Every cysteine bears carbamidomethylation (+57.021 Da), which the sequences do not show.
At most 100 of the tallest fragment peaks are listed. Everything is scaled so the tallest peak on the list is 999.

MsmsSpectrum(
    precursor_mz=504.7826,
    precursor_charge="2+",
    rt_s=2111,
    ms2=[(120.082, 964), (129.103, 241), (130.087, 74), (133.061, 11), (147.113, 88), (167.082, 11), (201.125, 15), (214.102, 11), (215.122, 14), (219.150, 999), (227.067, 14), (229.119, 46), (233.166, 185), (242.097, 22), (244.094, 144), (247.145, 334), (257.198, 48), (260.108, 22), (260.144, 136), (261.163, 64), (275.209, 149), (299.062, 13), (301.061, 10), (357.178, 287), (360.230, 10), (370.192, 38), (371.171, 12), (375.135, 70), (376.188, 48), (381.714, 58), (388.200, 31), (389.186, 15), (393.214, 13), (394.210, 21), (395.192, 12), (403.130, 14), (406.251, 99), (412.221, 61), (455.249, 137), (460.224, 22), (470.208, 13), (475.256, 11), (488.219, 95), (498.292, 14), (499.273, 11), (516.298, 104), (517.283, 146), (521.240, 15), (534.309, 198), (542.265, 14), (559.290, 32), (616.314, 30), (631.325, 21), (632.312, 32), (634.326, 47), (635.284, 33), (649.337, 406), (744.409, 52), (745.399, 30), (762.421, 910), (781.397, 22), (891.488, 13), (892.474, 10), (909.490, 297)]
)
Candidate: VFLDQMKK (confident)
Mods: none | Molecular formula: C46H77N11O12S | Calculated monoisotopic mass: 1007.5474 Da | From protein: eIF5-mimic protein 1 (BZW2, Q9Y6E2) | Organism: Homo sapiens | Neutral mass: 1007.551 Da | Order not fixed by the main ion series: none
Fragment ions:
147.113  y1
275.209  y2
406.251  y3
534.309  y4
649.337  y5
762.421  y6
381.714  y6++
909.490  y7
455.249  y7++
247.145  b2
360.230  b3
475.256  b4
129.103  y1-H2O
130.087  y1-NH3
257.198  y2-H2O
516.298  y4-H2O
517.283  y4-NH3
631.325  y5-H2O
632.312  y5-NH3
744.409  y6-H2O
745.399  y6-NH3
219.150  a2
201.125  internal-LD-CO
229.119  internal-LD
233.166  internal-FL-CO
244.094  internal-DQ
260.108  internal-QM
260.144  internal-MK
261.163  internal-FL
357.178  internal-LDQ
375.135  internal-DQM
376.188  internal-FLD
388.200  internal-QMK
488.219  internal-LDQM
120.082  Imm-F

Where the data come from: The sample comes from Homo sapiens. Fragmented using HCD.